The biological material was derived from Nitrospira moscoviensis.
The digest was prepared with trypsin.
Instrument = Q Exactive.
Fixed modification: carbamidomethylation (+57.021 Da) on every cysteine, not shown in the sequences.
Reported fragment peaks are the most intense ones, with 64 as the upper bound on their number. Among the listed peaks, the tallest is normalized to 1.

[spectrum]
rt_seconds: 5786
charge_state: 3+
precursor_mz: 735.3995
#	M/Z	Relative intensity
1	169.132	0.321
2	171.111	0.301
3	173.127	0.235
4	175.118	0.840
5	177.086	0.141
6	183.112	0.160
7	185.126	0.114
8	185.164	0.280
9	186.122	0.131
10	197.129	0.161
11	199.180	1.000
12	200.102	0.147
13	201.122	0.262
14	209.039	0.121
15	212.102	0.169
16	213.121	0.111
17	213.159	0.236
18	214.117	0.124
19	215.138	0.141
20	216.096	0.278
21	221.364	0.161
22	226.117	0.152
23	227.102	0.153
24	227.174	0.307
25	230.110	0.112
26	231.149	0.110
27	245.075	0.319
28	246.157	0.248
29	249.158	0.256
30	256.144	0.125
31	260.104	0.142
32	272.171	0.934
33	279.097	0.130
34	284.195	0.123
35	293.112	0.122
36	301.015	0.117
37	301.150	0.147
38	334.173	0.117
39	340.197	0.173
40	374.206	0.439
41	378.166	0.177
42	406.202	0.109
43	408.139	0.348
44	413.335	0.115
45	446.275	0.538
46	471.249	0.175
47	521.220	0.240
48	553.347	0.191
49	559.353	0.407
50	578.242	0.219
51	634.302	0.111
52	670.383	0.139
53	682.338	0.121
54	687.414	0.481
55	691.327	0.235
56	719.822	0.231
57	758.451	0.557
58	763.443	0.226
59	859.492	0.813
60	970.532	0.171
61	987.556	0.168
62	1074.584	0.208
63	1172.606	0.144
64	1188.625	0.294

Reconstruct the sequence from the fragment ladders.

The uncharged mass of the precursor at m/z 735.3995 (3+) is 2203.177 Da.

y-ion ladder, read starting at the C-terminus, from H2O plus a proton (19.018):
y1 175.118: +156.100 = R
y2 246.157: +71.039 = A
y4 446.275: +200.118 = a mass that would fit L/I + S, or T + V
y5 559.353: +113.078 = L/I
y6 687.414: +128.061 = Q
y7 758.451: +71.037 = A
y8 859.492: +101.041 = T
y9 987.556: +128.064 = Q
y10 1074.584: +87.028 = S
y11 1188.625: +114.041 = N
Subtracting the last y ion from MH+: 1015.56 = a gap, not read here

b series, N-terminal end first, starting from the mass of a proton (1.007):
b2 227.174: +226.167 = perhaps L/I + L/I
b4 471.249: +244.075 = a mass that would fit D + E, or M(+15.99) + P
b5 634.302: +163.053 = Y

Joining the ladders at b 634.302 and y 1188.625: 382.26 = a gap, not read here

Result: [226.167 Da][244.075 Da]Y[382.26 Da]NSQTAQL[200.118 Da]AR, incomplete where a mass is shown. Leu and Ile weigh the same, so both are written L.

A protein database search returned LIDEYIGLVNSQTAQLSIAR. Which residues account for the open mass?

226.167: LI, 226.168 by calculation
244.075: DE, 244.070 by calculation
382.26: IGLV, 382.258 by calculation
200.118: SI, 200.116 by calculation
Peptide mass: 2203.185 Da (calculated).

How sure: high
Peak annotations:
| m/z | ion |
|---|---|
| 175.12 | y1 |
| 246.16 | y2 |
| 446.28 | y4 |
| 559.35 | y5 |
| 687.41 | y6 |
| 758.45 | y7 |
| 859.49 | y8 |
| 987.56 | y9 |
| 1074.58 | y10 |
| 1188.63 | y11 |
| 227.17 | b2 |
| 471.25 | b4 |
| 634.30 | b5 |
| 670.38 | y6-17 |
| 970.53 | y9-17 |
| 199.18 | a2 |
| 171.11 | int(IG) |
| 173.13 | int(LS-28) |
| 183.11 | int(LS-18) |
| 185.13 | int(IA) |
| 185.16 | int(LV-28) |
| 186.12 | int(VN-28) |
| 200.10 | int(AQ) |
| 201.12 | int(LS) |
| 212.10 | int(QT-18) |
| 213.16 | int(LV) |
| 214.12 | int(VN) |
| 216.10 | int(SQ) |
| 230.11 | int(QT) |
| 245.08 | int(DE) |
| 284.20 | int(IGL) |
| 293.11 | int(EY) |
| 301.15 | int(VNS) |
| 334.17 | int(YIG) |
| 408.14 | int(DEY) |
| 521.22 | int(IDEY) |